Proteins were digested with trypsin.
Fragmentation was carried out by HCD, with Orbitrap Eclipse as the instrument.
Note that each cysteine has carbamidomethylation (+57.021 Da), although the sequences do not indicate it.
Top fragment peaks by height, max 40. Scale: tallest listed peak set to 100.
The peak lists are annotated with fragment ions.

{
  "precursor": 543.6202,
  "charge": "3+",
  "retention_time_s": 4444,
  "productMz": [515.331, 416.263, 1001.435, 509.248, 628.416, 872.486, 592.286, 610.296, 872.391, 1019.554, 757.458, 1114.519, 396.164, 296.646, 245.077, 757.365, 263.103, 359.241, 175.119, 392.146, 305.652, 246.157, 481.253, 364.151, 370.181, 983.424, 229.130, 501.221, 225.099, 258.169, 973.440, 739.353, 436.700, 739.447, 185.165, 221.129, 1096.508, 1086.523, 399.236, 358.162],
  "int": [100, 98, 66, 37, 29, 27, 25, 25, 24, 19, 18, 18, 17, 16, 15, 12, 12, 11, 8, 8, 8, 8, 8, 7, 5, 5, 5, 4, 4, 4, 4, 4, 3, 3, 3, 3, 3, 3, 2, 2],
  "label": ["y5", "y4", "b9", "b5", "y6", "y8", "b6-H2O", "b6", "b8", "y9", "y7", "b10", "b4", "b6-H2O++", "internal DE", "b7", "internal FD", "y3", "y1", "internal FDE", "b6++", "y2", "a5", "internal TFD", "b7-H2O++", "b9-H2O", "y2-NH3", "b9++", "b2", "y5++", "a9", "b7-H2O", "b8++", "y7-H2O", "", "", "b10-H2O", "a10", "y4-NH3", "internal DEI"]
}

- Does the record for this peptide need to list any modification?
  The answer is no.

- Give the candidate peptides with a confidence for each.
  * HSGNITFDEIVGIAR [confident]

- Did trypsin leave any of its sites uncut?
  There are none.

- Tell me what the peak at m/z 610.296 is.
  That peak, m/z 610.296, is b6: the first 6 residues (HSGNIT), charge 1+.